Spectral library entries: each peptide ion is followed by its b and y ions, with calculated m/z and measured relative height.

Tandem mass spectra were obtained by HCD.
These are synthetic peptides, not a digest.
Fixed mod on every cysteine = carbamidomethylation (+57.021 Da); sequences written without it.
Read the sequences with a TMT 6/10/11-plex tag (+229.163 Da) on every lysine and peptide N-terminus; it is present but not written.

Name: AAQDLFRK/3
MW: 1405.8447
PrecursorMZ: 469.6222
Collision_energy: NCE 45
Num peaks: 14
266.692 2 y2++
301.207 36 b1
372.244 44 b2
376.276 45 y1
396.768 19 y4++
500.303 24 b3
518.311 1 y6++
532.377 1 y2
553.830 3 y7++
615.330 100 b4
679.445 1 y3
728.414 10 b5
792.529 1 y4
907.556 2 y5

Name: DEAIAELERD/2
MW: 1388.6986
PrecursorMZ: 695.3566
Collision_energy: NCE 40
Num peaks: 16
134.045 5 y1
290.146 70 y2
345.197 66 b1
419.188 8 y3
474.240 72 b2
532.273 35 y4
545.277 100 b3
658.361 77 b4
729.398 56 b5
732.352 11 y6
845.436 7 y7
858.441 54 b6
916.473 13 y8
971.525 8 b7
1045.516 11 y9
1100.567 7 b8

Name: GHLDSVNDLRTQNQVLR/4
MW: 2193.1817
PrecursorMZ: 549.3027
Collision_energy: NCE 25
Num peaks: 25
175.119 7 y1
212.629 5 b2++
269.171 9 b3++
287.192 1 b1
288.203 2 y2
326.684 56 b4++
370.200 25 b5++
419.735 5 b6++
424.251 36 b2
476.756 8 b7++
485.939 1 y12+++
507.794 2 y8++
534.270 66 b8++
564.336 100 y9++
590.987 3 y15+++
603.313 3 b14+++
621.849 12 y10++
636.336 2 b15+++
636.673 2 y16+++
652.362 5 b4
678.871 67 y11++
728.405 17 y12++
739.394 3 b5
771.921 47 y13++
829.434 41 y14++

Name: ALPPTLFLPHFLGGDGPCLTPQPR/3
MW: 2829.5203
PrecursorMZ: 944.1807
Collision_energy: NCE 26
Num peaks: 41
175.119 1 y1
272.172 8 y2
301.207 8 b1
414.291 30 b2
497.283 23 y4
511.344 1 b3
598.331 14 y5
658.900 45 b10++
709.445 8 b5
711.415 2 y6
732.434 58 b11++
757.875 2 y14++
788.976 61 b12++
817.487 20 b13++
822.529 22 b6
826.404 6 y15++
845.998 8 b14++
874.930 100 y16++
903.511 55 b15++
931.473 10 y17++
968.498 9 y8
969.597 27 b7
1005.007 2 y18++
1025.520 49 y9
1060.564 3 b18++
1061.549 2 y19++
1082.681 73 b8
1117.106 10 b19++
1140.547 7 y10
1160.599 2 y21++
1167.630 12 b20++
1197.568 14 y11
1209.125 21 y22++
1254.590 49 y12
1265.667 3 y23++
1280.185 5 b22++
1316.793 2 b10
1367.674 29 y13
1514.742 16 y14
1651.801 5 y15
1748.854 14 y16

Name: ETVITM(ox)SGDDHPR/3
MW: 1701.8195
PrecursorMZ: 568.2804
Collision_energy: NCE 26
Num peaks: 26
175.119 5 y1
205.119 9 y3++
262.632 3 y4++
272.172 44 y2
348.657 10 y6++
392.173 21 y7++
409.231 15 y3
460.260 5 b2
465.690 30 y8++
516.214 73 y9++
524.258 13 y4
559.329 90 b3
572.756 13 y10++
639.284 12 y5
672.413 100 b4
696.306 42 y6
716.335 30 b11++
764.861 3 b12++
773.461 37 b5
783.338 96 y7
920.496 8 b6
930.373 33 y8
1007.528 3 b7
1031.421 19 y9
1179.576 3 b9
1294.603 3 b10

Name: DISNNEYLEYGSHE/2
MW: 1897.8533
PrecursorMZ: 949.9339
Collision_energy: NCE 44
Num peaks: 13
285.119 58 y2
345.197 100 b1
372.151 8 y3
429.173 5 y4
458.281 32 b2
545.313 19 b3
592.236 3 y5
659.356 23 b4
773.399 26 b5
902.442 31 b6
1065.505 8 b7
1178.589 1 b8
1307.632 1 b9

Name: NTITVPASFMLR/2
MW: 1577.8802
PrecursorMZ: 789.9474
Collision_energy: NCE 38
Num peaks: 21
175.119 73 y1
288.203 10 y2
344.213 54 b1
419.243 8 y3
445.261 81 b2
558.345 45 b3
566.312 11 y4
653.344 9 y5
659.393 88 b4
724.381 5 y6
758.461 100 b5
821.434 82 y7
920.502 26 y8
926.551 8 b7
1013.583 15 b8
1021.550 73 y9
1134.634 34 y10
1160.651 9 b9
1235.682 28 y11
1291.692 5 b10
1404.776 11 b11

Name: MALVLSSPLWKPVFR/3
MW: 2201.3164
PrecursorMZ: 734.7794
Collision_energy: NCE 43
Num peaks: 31
175.119 50 y1
322.187 7 y2
361.211 61 b1
421.256 3 y3
432.248 80 b2
438.287 5 y5++
518.309 46 y4
531.327 10 y6++
545.332 100 b3
587.869 1 y7++
636.395 20 y8++
644.400 78 b4
679.911 5 y9++
723.427 5 y10++
757.484 20 b5
779.969 6 y11++
829.503 4 y12++
843.015 3 b11++
844.516 10 b6
875.566 9 y5
886.045 1 y13++
921.564 2 y14++
931.548 6 b7
1014.610 1 b14++
1061.646 10 y6
1141.685 3 b9
1174.730 4 y7
1271.783 13 y8
1358.815 3 y9
1445.847 5 y10
1558.931 2 y11

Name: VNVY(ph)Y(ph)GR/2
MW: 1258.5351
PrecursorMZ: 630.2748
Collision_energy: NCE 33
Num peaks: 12
175.119 59 y1
232.140 13 y2
329.239 100 b1
443.282 37 b2
475.170 9 y3
542.350 31 b3
718.200 17 y4
785.380 30 b4
817.268 18 y5
931.311 51 y6
1028.409 12 b5
1085.431 27 b6

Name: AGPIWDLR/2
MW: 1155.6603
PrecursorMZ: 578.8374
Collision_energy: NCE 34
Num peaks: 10
175.119 8 y1
288.203 100 y2
301.207 7 b1
358.229 5 b2
568.366 9 b4
754.445 3 b5
799.446 1 y6
856.468 3 y7
869.472 60 b6
982.556 2 b7

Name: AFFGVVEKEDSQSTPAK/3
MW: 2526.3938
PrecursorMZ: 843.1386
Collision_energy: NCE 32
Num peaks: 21
301.207 25 b1
376.276 25 y1
448.276 25 b2
544.366 62 y3
595.344 12 b3
645.413 12 y4
732.445 12 y5
733.426 12 b9++
751.434 12 b5
774.935 25 y10++
790.940 100 b10++
834.456 12 b11++
888.991 12 y12++
898.485 12 b12++
942.001 12 b13++
947.536 38 y7
967.036 25 y14++
992.525 25 b14++
1040.570 12 y15++
1041.051 12 b15++
1114.104 12 y16++

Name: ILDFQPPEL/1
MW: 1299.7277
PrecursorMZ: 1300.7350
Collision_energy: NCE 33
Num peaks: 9
343.254 22 b1
358.197 15 y3
455.250 61 y4
456.338 15 b2
571.365 78 b3
718.434 43 b4
846.492 100 b5
943.545 7 b6
1169.640 3 b8

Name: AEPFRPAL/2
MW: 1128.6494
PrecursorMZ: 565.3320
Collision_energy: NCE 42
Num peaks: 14
132.102 4 y1
203.139 6 y2
300.192 25 y3
301.207 32 b1
415.740 36 b5++
430.250 100 b2
456.293 2 y4
464.266 4 b6++
499.785 3 b7++
527.303 22 b3
674.371 22 b4
700.414 47 y6
829.457 6 y7
830.472 3 b5